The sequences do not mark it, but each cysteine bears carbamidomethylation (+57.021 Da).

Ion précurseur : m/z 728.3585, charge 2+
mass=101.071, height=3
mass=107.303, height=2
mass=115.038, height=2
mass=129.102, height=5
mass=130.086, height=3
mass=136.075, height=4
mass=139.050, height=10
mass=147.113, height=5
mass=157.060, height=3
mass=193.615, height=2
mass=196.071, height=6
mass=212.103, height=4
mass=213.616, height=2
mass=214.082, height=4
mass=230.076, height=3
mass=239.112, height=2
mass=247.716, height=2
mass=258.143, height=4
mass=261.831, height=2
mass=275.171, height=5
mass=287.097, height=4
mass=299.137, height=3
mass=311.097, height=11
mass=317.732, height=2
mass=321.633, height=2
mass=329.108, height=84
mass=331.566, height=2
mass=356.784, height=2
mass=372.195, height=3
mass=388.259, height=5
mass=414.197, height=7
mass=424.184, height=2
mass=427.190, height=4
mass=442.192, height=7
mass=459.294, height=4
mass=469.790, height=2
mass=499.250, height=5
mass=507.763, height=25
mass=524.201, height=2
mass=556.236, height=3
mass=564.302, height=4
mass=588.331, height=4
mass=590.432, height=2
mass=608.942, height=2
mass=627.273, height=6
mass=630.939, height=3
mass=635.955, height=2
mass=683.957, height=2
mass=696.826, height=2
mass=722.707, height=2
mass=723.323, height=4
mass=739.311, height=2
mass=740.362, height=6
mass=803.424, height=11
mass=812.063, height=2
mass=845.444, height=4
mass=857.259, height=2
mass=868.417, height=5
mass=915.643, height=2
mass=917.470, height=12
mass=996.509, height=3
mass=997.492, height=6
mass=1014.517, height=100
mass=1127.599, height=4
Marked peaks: 147.113 y1; 275.171 y2; 388.259 y3; 459.294 y4; 588.331 y5; 803.424 y7; 917.470 y8; 1014.517 y9; 507.763 y9++; 1127.599 y10; 564.302 y10++; 157.060 b2; 214.082 b3; 329.108 b4; 442.192 b5; 129.102 y1-H2O; 130.086 y1-NH3; 258.143 y2-NH3; 996.509 y9-H2O; 997.492 y9-NH3; 499.250 y9-NH3++; 139.050 b2-H2O; 196.071 b3-H2O; 311.097 b4-H2O; 424.184 b5-H2O; 414.197 a5; 212.103 int(PN); 230.076 int(GGD); 299.137 int(PNS); 427.190 int(PNSQ); 556.236 int(PNSQE); 627.273 int(PNSQEA); 101.071 immonium Q
Candidates, best first:
1) [Acetyl]-GGGDLPNSQEALQK (confidence 0.99)
Explained intensity: 83%
Cleavages seen: 11 of 13
Protein's organism: Homo sapiens
Neutral mass: 1454.702 Da

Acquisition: This one is from Homo sapiens. Digested with trypsin. The fragmentation method was HCD.